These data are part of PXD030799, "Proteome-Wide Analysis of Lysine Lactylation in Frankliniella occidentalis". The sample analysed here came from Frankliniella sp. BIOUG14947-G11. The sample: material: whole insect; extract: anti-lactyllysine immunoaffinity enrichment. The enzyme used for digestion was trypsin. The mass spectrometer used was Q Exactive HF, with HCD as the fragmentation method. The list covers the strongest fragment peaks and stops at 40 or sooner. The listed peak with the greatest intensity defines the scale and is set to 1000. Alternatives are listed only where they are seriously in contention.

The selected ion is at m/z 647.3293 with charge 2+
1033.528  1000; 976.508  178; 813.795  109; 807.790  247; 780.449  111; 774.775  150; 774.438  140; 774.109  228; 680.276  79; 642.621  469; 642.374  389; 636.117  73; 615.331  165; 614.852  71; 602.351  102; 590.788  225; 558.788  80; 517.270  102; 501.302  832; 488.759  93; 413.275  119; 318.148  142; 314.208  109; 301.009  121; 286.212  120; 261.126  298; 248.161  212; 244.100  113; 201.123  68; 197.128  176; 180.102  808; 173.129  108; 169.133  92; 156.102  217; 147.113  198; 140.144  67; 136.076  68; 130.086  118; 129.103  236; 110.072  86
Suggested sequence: IM[+15.9949]GPNYTPGK[+72.0211]K [fairly high]
Modified residues: oxidation on M2 and lactylation on K10 | Elemental formula: C57H92N14O18S | Theoretical neutral mass: 1292.6435 Da | Error: +0.4 ppm | Share of listed intensity explained: 48% | Cleavages seen: 6 of 10 | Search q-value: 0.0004 | Protein match: Translation elongation factor 2 (LOC113213389, A0A6J1T4J1) | Protein positions: 415-425 | Precursor neutral mass: 1292.644 Da | Residues whose order the peaks leave open: P4-Y6, P8-K10
Explained peaks: 147.113 -> y1, 501.302 -> y4, 602.351 -> y5, 976.508 -> y8, 488.759 -> y8²⁺, 1033.528 -> y9, 517.270 -> y9²⁺, 590.788 -> y10²⁺, 261.126 -> b2, 318.148 -> b3, 129.103 -> y1-H2O, 130.086 -> y1-NH3, 558.788 -> y10-CH4SO²⁺, 197.128 -> b2-CH4SO, 615.331 -> parent-CH4SO²⁺, 136.076 -> immonium Y